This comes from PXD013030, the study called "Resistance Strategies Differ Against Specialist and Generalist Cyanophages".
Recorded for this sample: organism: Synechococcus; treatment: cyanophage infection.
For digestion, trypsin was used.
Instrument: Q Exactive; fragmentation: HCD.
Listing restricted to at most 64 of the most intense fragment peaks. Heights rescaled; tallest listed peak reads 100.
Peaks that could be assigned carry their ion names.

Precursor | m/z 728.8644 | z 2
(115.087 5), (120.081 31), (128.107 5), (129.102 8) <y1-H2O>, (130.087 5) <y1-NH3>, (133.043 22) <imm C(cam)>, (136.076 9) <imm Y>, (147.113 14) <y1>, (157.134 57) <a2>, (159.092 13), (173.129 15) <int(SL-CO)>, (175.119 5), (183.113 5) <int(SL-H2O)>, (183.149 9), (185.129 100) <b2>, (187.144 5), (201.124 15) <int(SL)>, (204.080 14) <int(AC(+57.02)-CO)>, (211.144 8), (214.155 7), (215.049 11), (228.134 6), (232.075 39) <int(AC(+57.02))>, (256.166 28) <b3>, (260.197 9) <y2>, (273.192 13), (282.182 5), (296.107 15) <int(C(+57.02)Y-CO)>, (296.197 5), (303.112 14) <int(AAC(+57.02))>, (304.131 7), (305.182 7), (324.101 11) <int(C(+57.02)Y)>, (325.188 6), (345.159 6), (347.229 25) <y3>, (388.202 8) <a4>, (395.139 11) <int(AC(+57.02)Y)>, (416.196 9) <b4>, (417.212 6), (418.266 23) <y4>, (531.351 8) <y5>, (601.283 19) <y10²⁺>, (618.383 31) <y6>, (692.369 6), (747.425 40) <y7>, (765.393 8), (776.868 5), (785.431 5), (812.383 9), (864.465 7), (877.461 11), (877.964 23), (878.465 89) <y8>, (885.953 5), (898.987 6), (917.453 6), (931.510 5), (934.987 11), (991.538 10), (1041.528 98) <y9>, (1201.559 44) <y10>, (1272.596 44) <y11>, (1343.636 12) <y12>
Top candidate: LAAC(+57.02)YMESLASLK
ID confidence: 99%
Modified residues: carbamidomethylation on C4
Elemental formula: C63H105N15O20S2
Monoisotopic mass: 1455.7102 Da
Bonds covered: 12 of 12
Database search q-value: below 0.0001
Measured neutral mass: 1455.714 Da
Residues whose order the peaks leave open: none